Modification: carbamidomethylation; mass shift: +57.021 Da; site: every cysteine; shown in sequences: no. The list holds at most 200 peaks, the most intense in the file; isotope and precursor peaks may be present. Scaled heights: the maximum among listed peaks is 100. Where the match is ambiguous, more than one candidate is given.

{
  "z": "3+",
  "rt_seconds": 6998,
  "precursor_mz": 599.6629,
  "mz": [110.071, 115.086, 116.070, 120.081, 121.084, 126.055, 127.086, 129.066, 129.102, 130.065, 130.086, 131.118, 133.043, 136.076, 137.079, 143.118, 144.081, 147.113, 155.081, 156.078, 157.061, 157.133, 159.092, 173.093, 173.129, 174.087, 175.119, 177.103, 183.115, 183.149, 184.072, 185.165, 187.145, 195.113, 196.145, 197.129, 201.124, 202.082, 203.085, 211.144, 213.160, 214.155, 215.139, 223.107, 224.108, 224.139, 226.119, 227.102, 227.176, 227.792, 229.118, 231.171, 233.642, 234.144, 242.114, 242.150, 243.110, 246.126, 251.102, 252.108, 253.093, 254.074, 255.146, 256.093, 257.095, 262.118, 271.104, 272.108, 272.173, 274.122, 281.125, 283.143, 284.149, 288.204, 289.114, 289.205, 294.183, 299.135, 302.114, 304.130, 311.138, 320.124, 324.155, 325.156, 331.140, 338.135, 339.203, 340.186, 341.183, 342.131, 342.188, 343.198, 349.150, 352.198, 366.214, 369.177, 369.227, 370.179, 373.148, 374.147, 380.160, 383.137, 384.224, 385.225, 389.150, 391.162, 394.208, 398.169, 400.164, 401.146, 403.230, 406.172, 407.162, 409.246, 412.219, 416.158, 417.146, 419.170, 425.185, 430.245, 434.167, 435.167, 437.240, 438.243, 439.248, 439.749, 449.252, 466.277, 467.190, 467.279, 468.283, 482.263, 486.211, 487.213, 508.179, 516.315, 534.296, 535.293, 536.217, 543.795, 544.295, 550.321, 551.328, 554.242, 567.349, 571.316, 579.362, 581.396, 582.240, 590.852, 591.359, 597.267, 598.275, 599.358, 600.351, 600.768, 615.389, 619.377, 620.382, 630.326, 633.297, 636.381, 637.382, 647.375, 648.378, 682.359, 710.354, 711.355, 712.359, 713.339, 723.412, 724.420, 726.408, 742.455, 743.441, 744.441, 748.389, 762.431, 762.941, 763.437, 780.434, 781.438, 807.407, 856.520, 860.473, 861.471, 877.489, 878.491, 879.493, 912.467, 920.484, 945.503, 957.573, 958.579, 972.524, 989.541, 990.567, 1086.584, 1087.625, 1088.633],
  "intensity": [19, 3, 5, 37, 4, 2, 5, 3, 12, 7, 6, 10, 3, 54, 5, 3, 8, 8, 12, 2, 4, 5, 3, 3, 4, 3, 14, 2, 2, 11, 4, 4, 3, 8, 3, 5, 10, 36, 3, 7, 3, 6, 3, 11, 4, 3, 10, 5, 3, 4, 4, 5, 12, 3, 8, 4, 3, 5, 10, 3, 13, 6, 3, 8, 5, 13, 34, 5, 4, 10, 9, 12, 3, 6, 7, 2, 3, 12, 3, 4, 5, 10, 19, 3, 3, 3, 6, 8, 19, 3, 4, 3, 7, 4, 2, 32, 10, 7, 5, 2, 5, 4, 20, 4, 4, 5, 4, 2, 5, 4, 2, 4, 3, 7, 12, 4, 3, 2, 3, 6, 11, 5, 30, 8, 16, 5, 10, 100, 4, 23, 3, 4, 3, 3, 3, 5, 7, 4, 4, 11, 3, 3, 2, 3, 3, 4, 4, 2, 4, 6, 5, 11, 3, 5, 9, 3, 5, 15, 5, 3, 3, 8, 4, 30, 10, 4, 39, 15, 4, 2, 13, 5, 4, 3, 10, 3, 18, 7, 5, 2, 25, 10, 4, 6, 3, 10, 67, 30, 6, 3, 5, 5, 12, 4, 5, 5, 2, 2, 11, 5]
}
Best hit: LCPPELPIPGSGLPPPR (almost certain, 99%)
Elemental formula: C82H133N21O22S
Calculated monoisotopic mass: 1795.9655 Da
Share of listed intensity explained: 43%
Stretches of unproven order: L1-C2, P3-E5
Peak annotations: y_1+ (175.119); y_2+ (272.173); y_3+ (369.227); y_4+ (466.277); y_4++ (233.642); y_5+ (579.362); y_6+ (636.381); y_7+ (723.412); y_8+ (780.434); y_9+ (877.489); y_9++ (439.248); y_10+ (990.567); y_11+ (1087.625); y_15++ (762.431); b_2+ (274.122); b_5+ (597.267); b_6+ (710.354); b_7+ (807.407); b_8+ (920.484); y_2-NH3+ (255.146); y_3-NH3+ (352.198); y_4-NH3+ (449.252); y_9-H2O++ (430.245); a_2+ (246.126); a_6+ (682.359); internal GSG-H2O (184.072); internal GSG (202.082); internal PGS (242.114); internal PGSG (299.135); internal PPE (324.155); internal PEL (340.186); internal PGSGL (412.219); internal PPEL (437.240); internal PPELP (534.296); internal PELPI (550.321); internal PPELPI (647.375); Imm-C(cam) (133.043); internal GSG iso1 (203.085); y_4++ iso1 (234.144); internal PPE iso1 (325.156); internal PPEL iso1 (438.243); y_9++ iso1 (439.749); y_4+ iso1 (467.279); y_4+ iso2 (468.283); b_5+ iso1 (598.275); y_6+ iso1 (637.382); internal PPELPI iso1 (648.378); b_6+ iso1 (711.355); b_6+ iso2 (712.359); y_7+ iso1 (724.420); y_8+ iso1 (781.438); y_9+ iso1 (878.491); y_9+ iso2 (879.493); y_11+ iso1 (1088.633)

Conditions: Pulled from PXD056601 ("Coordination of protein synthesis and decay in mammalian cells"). The sample analysed here came from Mus musculus. Digestion enzyme: trypsin. The spectra come from Orbitrap Exploris 480, and fragmentation was by HCD.